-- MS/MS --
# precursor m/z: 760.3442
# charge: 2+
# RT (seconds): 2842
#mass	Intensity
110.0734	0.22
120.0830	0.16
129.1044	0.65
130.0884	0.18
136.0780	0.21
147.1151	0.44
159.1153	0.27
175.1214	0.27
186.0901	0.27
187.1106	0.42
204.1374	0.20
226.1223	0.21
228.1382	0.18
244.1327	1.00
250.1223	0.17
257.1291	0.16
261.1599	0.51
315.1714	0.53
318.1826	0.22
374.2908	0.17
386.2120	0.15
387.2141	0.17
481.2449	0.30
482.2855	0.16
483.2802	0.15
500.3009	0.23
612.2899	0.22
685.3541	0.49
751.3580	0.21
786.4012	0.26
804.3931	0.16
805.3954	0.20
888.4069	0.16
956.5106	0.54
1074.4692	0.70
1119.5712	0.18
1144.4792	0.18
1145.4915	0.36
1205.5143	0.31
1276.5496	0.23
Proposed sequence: SGVAMGEEFMYNGK
Posterior probability: 0.99
Monoisotopic mass: 1518.6483 Da
Matched intensity: 54%
Bonds covered: 9 of 13
Cleavage: one end was not made by the enzyme
Ion assignments: 147.1151 [y1], 204.1374 [y2], 318.1826 [y3], 481.2449 [y4], 612.2899 [y5], 888.4069 [y7], 1074.4692 [y9], 1205.5143 [y10], 1276.5496 [y11], 244.1327 [b3], 315.1714 [b4], 129.1044 [y1-H2O], 130.0884 [y1-NH3], 187.1106 [y2-NH3], 226.1223 [b3-H2O], 228.1382 [int GVA], 120.0830 [immonium F], 136.0780 [immonium Y]

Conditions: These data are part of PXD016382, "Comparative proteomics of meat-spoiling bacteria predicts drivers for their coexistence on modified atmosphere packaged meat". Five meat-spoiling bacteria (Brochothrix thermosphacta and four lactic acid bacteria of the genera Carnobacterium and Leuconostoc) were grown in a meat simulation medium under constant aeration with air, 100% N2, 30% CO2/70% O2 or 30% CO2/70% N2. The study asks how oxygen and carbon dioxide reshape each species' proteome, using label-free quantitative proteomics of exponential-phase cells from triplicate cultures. Sample conditions: material: bacterial cells; medium: meat simulation medium; time: exponential growth phase. For digestion, trypsin was used. Fragmentation: HCD; instrument: Q Exactive HF-X.